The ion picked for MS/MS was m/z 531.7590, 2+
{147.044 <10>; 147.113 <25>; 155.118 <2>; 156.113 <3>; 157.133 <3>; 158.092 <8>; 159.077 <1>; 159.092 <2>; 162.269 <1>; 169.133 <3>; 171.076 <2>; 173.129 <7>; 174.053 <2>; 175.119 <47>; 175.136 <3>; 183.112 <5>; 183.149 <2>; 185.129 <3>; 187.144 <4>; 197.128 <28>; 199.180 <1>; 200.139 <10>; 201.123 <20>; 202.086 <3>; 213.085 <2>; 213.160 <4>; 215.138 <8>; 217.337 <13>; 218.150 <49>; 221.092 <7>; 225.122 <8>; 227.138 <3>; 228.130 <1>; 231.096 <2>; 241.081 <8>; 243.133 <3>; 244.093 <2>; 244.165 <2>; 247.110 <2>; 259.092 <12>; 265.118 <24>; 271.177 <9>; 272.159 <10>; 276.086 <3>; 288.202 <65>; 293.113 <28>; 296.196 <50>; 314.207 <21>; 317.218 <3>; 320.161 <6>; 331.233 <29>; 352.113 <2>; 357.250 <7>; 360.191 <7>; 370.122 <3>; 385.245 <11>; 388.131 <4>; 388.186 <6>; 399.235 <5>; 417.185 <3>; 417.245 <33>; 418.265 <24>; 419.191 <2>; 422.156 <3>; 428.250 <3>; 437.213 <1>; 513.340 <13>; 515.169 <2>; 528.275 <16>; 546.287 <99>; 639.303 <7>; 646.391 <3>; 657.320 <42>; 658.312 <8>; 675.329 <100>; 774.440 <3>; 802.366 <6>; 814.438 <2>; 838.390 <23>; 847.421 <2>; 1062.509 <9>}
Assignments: y1 +R (175.12), y2 +I (288.20), y3 +E (417.25), y4 +E (546.29), y5 +E (675.33), y6 +Y (838.39), b2 +[Gln->pyro-Glu]-QL (225.12), b3 +Y (388.19), y1-NH3 (158.09), y2-NH3 (271.18), y3-H2O (399.24), y4-H2O (528.28), y5-H2O (657.32), a2 (197.13), a3 (360.19), p (1062.51), int(EI-CO) (215.14), int(EE-CO) (231.10), int(EE-H2O) (241.08), int(EI) (243.13), int(EE) (259.09), int(YE-CO) (265.12), int(YE) (293.11), int(EEE-H2O) (370.12), int(EEE) (388.13), int(YEE) (422.16)
ID: [Gln->pyro-Glu]-QLYEEEIR [0.99]
PTMs: cyclisation to pyroglutamate on the N-terminus | Share of listed intensity explained: 59% | Cleavages seen: 6 of 7 | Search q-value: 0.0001 | Precursor neutral mass: 1061.503 Da | Order not fixed by the main ion series: Q1-L2

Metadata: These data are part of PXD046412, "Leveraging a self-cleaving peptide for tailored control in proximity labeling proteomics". The sample is from Homo sapiens. The sample: material: cells; extract: streptavidin pull-down of biotinylated proteins. The protease here was trypsin. The spectra were recorded on Q Exactive HF. Fragments with a clear isotope pattern were recalculated as singly charged ions.